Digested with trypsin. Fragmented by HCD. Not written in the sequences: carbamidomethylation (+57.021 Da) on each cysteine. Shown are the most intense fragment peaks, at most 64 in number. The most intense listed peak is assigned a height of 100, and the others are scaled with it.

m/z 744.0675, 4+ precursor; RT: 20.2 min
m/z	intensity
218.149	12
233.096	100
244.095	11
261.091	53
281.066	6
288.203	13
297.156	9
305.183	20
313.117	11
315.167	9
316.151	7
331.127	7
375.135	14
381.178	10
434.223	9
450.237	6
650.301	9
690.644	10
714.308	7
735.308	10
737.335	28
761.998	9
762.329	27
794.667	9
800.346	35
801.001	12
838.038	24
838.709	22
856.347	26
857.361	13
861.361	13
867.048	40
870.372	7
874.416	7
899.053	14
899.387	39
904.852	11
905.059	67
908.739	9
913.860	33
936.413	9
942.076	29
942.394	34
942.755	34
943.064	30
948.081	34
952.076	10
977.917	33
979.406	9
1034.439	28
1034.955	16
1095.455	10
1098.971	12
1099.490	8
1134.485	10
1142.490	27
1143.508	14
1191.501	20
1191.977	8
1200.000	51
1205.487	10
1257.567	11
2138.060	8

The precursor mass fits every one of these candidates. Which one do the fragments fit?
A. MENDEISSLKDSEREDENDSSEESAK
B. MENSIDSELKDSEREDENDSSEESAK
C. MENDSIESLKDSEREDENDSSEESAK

B. Ion matches (b and y): 16 for A, 22 for B and 18 for C.

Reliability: 99%
Annotation:
a2 233.10
y24+++ 905.06
b2 261.09
y21++ 1200.00
y23+++ 867.05
y21+++ 800.35
y25+++ 948.08
y17++ 977.92
y16++ 913.86
b25+++ 943.06
y7 737.34
y18++ 1034.44
y20++ 1142.49
y15++ 856.35
y22+++ 838.04
y3 305.18
y21-NH3++ 1191.50
b3 375.14
y19++ 1098.97
y2 218.15
int EN 244.10
int ENS-H2O 313.12
y16-H2O++ 904.85
y10 1095.46
y4 434.22
int NSI-H2O 297.16
int NSI 315.17
y6 650.30
y20+++ 762.00
int SID 316.15
int ENS 331.13